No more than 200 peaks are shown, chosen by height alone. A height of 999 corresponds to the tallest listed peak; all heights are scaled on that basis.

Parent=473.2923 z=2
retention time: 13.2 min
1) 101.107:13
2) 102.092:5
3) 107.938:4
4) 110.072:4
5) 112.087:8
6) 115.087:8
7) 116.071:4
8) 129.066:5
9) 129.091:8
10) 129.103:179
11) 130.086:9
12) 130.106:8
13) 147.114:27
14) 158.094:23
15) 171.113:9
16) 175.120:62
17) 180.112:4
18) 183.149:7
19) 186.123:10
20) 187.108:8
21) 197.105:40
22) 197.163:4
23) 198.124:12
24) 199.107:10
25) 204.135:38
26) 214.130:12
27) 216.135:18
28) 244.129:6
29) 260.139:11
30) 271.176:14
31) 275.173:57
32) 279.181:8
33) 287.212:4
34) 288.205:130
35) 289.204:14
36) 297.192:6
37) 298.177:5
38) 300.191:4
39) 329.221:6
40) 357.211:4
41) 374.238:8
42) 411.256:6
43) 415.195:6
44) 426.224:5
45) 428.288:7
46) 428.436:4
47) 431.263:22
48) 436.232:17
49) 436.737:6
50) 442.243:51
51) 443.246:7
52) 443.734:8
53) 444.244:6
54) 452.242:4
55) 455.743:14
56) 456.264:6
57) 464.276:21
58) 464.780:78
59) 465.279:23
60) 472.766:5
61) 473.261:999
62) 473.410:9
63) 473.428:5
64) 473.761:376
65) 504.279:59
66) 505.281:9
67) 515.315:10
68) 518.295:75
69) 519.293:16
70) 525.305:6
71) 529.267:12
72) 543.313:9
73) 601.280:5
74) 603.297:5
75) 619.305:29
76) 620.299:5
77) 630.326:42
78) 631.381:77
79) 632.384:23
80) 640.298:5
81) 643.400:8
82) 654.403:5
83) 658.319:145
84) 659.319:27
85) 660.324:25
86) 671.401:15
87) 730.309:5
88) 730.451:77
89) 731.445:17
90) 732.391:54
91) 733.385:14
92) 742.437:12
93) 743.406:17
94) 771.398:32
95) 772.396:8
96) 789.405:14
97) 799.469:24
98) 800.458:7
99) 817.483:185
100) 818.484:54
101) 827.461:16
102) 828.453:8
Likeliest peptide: KSVLSGVAGK (confidence 99%)
Mods: none
Molecular formula: C41H76N12O13
Theoretical neutral mass: 944.5655 Da
Precursor mass error: +4.8 ppm
Explained intensity: 30%
Bonds covered: 9 of 9
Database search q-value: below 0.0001
Protein: ATP synthase subunit delta (atpH, A0A4V0YR96)
Position in protein: 61-70
Measured neutral mass: 944.570 Da
Matched peaks: 101.107 = a_1, 129.066 = int AG, 129.103 = y_1-H2O, 130.086 = y_1-NH3, 130.106 = y_1-H2O isotope, 147.114 = y_1, 171.113 = int VA, 186.123 = y_2-H2O, 187.108 = y_2-NH3, 198.124 = b_2-H2O, 199.107 = b_2-NH3, 204.135 = y_2, 216.135 = b_2, 244.129 = int SGV, 275.173 = y_3, 287.212 = a_3, 297.192 = b_3-H2O, 298.177 = b_3-NH3, 300.191 = int SVL, 357.211 = y_4-NH3, 374.238 = y_4, 411.256 = b_4-NH3, 428.288 = b_4, 431.263 = y_5, 464.780 = p-NH3++, 465.279 = p-NH3++ isotope, 515.315 = b_5, 518.295 = y_6, 631.381 = y_7, 632.384 = y_7 isotope, 730.451 = y_8, 799.469 = b_9, 800.458 = y_9-NH3, 817.483 = y_9, 818.484 = y_9 isotope
Looks chimeric with: GRLDSELR (2+, m/z 473.26): 175.120 = y_1, 214.130 = b_2, 288.205 = y_2, 442.243 = b_4, 504.279 = y_4, 619.305 = y_5, 658.319 = b_6, 732.391 = y_6, 771.398 = b_7

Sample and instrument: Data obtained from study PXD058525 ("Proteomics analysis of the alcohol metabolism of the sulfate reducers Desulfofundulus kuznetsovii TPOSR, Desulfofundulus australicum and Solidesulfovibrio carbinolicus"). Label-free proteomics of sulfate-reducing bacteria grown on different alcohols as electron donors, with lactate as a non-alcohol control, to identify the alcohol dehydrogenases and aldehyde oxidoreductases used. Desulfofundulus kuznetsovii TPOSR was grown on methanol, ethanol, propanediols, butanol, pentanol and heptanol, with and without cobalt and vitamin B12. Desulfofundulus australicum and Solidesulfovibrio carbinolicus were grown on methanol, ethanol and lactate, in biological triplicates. The protein sample was treated with trypsin for digestion. These are HCD spectra acquired on Orbitrap Exploris 480.